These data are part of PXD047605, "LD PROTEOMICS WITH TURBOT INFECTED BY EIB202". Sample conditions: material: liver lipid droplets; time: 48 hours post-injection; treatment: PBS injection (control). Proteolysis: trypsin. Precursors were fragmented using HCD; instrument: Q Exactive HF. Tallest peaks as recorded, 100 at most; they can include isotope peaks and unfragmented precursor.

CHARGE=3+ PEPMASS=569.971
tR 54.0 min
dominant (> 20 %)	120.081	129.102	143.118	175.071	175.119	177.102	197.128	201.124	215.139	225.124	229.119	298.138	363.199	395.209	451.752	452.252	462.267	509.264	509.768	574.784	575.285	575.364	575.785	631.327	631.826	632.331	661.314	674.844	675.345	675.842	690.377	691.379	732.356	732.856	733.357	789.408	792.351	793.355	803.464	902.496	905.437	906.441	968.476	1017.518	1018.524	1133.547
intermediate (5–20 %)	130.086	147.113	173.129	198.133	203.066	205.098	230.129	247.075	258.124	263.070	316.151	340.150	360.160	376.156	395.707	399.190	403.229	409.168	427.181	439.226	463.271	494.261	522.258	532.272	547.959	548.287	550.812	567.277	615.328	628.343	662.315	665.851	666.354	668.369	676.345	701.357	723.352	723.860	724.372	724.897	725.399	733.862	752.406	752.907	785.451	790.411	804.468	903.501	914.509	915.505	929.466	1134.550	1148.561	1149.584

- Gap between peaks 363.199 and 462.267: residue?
  Difference 99.068, in line with valine (V) (residue mass 99.068).

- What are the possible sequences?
  GFGSDKEAILDLVTSR
Posterior probability: 99%

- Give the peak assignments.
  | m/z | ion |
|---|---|
| 175.12 | y(1) |
| 363.20 | y(3) |
| 462.27 | y(4) |
| 690.38 | y(6) |
| 803.46 | y(7) |
| 752.41 | y(14) 2+ |
| 205.10 | b(2) |
| 792.35 | b(8) |
| 905.44 | b(9) |
| 1133.55 | b(11) |
| 567.28 | b(11) 2+ |
| 785.45 | y(7)-H2O |
| 177.10 | a(2) |
| 120.08 | F immonium |
| 463.27 | y(4) 13C |
| 691.38 | y(6) 13C |
| 752.91 | y(14) 2+ 13C |
| 793.36 | b(8) 13C |
| 804.47 | y(7) 13C |
| 906.44 | b(9) 13C |
| 1134.55 | b(11) 13C |
Likely co-fragmented peptide: ELDSLMDIKEELDR (3+), giving y(3) 403.23, y(4) 532.27, y(5) 661.31, y(6) 789.41, y(7) 902.50, y(8) 1017.52, y(9) 1148.56